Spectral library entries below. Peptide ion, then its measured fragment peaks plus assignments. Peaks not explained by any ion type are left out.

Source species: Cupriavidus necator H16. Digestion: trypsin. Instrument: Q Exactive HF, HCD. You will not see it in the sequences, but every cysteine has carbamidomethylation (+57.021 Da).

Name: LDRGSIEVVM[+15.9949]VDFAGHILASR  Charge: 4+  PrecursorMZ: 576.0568
175.119 11 y1
219.116 16 internal VM[+15.9949]-CO
247.111 18 internal VM[+15.9949]
333.188 13 y3
362.138 9 internal M[+15.9949]VD
377.222 8 y7²⁺
412.739 10 y8²⁺
435.737 9 b8²⁺
446.272 29 y4
486.275 18 y9²⁺
543.788 32 y10²⁺
559.356 21 y5
593.322 41 y11²⁺
634.841 18 y12-CH4SO²⁺
642.356 18 b6
666.840 32 y12²⁺
684.374 9 y13-CH4SO²⁺
696.414 11 y6
716.374 11 y13²⁺
753.437 36 y7
771.400 100 b7
824.474 27 y8
842.473 11 a8
870.468 70 b8
950.488 10 y18-NH3²⁺
969.537 15 b9
971.542 19 y9
1086.568 26 y10
1185.636 10 y11
P(correct): 99%

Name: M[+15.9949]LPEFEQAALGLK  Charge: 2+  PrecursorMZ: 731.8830
101.071 7 immonium Q
120.081 13 immonium F
129.102 14 y1-H2O
147.113 13 y1
157.134 12 internal AL-CO
185.128 11 internal AL
199.108 11 internal PE-CO
227.103 20 internal PE
233.132 100 a2
261.127 19 b2
317.218 6 y3
601.824 37 y11²⁺
829.478 10 y8
976.546 20 y9
1105.589 7 y10
1202.642 62 y11
P(correct): 99%

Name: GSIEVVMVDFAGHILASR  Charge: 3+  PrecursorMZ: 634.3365
171.149 18 internal VV-CO
173.129 12 internal SI-CO
199.144 24 internal VV
201.123 24 internal SI
203.121 53 internal VM-CO
215.139 17 internal IE-CO
229.118 28 internal EV
231.116 46 internal VM
240.134 71 b3-H2O
243.134 47 internal IE
258.145 23 b3
262.151 12 y2
328.186 23 internal EVV
330.185 17 internal VVM
333.188 25 y3
342.202 12 internal IEV
346.143 20 internal MVD
359.192 13 a4
369.177 12 b4-H2O
387.187 38 b4
412.740 11 y8²⁺
446.272 33 y4
468.245 15 b5-H2O
486.273 22 y9²⁺
543.788 46 y10²⁺
559.356 26 y5
593.322 57 y11²⁺
658.842 79 y12²⁺
696.415 24 y6
708.376 63 y13²⁺
753.436 82 y7
757.911 28 y14²⁺
822.432 17 y15²⁺
824.474 62 y8
971.543 48 y9
1086.569 100 y10
1185.638 55 y11
1316.678 27 y12
P(correct): 99%

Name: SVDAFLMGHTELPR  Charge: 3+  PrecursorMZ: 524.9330
110.072 5 immonium H
120.081 29 immonium F
159.077 3 internal DA-CO
159.113 100 a2
175.119 4 y1
187.071 6 internal DA
187.108 20 b2
195.088 2 internal GH
219.113 3 internal AF
233.165 5 internal FL-CO
261.160 4 internal FL
272.172 8 y2
302.135 8 b3
332.197 2 internal AFL
334.140 22 internal DAF
367.701 2 y6-H2O²⁺
376.706 5 y6²⁺
385.256 5 y3
396.212 3 y7-H2O²⁺
405.217 6 y7²⁺
447.224 6 internal DAFL
461.733 3 y8-H2O²⁺
470.737 10 y8²⁺
514.300 4 y4
518.273 3 y9-H2O²⁺
527.280 11 y9²⁺
591.808 2 y10-H2O²⁺
600.813 10 y10²⁺
615.346 13 y5
636.332 6 y11²⁺
684.840 3 y12-H2O²⁺
693.846 17 y12²⁺
752.405 8 y6
809.427 33 y7
940.467 27 y8
1053.552 9 y9
P(correct): 99%